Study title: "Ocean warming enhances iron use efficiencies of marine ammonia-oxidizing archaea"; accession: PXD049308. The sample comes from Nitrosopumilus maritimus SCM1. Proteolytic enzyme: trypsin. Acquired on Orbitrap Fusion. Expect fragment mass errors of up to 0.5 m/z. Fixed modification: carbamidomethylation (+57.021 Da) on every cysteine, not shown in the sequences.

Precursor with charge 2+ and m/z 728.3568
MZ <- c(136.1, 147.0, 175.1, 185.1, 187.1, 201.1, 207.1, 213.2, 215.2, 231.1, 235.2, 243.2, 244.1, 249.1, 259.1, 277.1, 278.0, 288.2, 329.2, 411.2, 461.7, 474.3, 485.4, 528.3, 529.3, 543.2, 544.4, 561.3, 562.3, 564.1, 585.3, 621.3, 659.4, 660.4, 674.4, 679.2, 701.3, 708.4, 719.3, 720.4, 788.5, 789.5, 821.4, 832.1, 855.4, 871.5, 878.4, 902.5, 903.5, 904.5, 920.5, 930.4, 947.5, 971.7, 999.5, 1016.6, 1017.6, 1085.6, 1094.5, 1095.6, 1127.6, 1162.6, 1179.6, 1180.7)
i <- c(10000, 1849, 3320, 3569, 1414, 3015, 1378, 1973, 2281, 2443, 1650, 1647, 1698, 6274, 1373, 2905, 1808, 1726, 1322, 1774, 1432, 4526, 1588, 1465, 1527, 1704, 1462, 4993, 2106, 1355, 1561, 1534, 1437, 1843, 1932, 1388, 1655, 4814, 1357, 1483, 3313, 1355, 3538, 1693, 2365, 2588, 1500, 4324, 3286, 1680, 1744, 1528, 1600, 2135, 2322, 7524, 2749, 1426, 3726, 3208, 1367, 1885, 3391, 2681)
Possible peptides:
- EFYNNNLSWLR: 99%
Modifications: none | Calculated mass: 1454.6943 Da | Intensity explained: 45% | Backbone bonds with an ion: 9 of 10 | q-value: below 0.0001 | Taxon: Nitrosopumilus maritimus | Neutral mass: 1454.699 Da
Ion assignments: immonium Y (136.1); y8+ (1016.6); a2+ (249.1); y4+ (561.3); y3+ (474.3); y7+ (902.5); y9+ (1179.6); y1+ (175.1); y6+ (788.5); b2+ (277.1); y8+ M+1 (1017.6); y9+ M+1 (1180.7); y8-NH3+ (999.5); y4+ M+1 (562.3); y5+ (674.4); y9-NH3+ (1162.6); y2+ (288.2); b7-NH3+ (878.4); b2-H2O+ (259.1); parent-H2O++ (719.3); y6+ M+1 (789.5)